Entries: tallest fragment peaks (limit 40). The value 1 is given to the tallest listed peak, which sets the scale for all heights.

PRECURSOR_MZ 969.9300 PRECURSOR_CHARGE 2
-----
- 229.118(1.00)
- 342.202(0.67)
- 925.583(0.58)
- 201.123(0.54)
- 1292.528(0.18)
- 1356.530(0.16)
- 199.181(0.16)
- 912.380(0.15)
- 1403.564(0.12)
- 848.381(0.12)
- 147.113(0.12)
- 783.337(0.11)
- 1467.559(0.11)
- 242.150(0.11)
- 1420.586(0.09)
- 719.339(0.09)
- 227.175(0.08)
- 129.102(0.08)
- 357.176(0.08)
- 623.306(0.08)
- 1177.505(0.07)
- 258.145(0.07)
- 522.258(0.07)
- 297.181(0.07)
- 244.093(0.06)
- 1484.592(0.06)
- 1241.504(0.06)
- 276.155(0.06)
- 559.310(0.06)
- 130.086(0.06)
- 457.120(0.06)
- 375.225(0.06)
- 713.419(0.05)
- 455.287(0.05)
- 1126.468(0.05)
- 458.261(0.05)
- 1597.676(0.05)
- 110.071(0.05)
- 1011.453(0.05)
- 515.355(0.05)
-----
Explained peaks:
- 147.113: y1
- 276.155: y2
- 375.225: y3
- 522.258: y4
- 623.306: y5
- 783.337: y6
- 912.380: y7
- 1011.453: y8
- 1126.468: y9
- 1241.504: y10
- 1356.530: y11
- 1484.592: y12
- 1597.676: y13
- 229.118: b2
- 342.202: b3
- 455.287: b4
- 129.102: y1-H2O
- 130.086: y1-NH3
- 258.145: y2-H2O
- 458.261: y4-CH4SO
- 559.310: y5-CH4SO
- 719.339: y6-CH4SO
- 848.381: y7-CH4SO
- 1177.505: y10-CH4SO
- 1292.528: y11-CH4SO
- 1420.586: y12-CH4SO
- 1467.559: y12-NH3
- 201.123: a2
- 199.181: int(II-CO)
- 227.175: int(II)
- 242.150: int(IQ)
- 244.093: int(QD)
- 357.176: int(IQD)
Top candidate: DIIIQDDDVEC(+57.02)TM(+15.99)VEK
Conf.: 90%
Could also be: none
PTMs: carbamidomethylation on C11 and oxidation on M13 | Elemental formula: C79H131N19O33S2 | Theoretical neutral mass: 1937.8598 Da | Precursor error: -7.4 ppm | Intensity explained: 83% | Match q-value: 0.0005 | Precursor neutral mass: 1937.845 Da

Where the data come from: The study's record names Spodoptera frugiperda and Trichoplusia ni. The sample: strain: Sf21; material: cells; extract: tryptic peptides, high pH reversed-phase prefractionated; method: MaxQuant Andromeda peak list, HCD FTMS. Proteins were proteolysed with trypsin. The peak lists were processed by MaxQuant, which moves fragments of known charge to their 1+ m/z.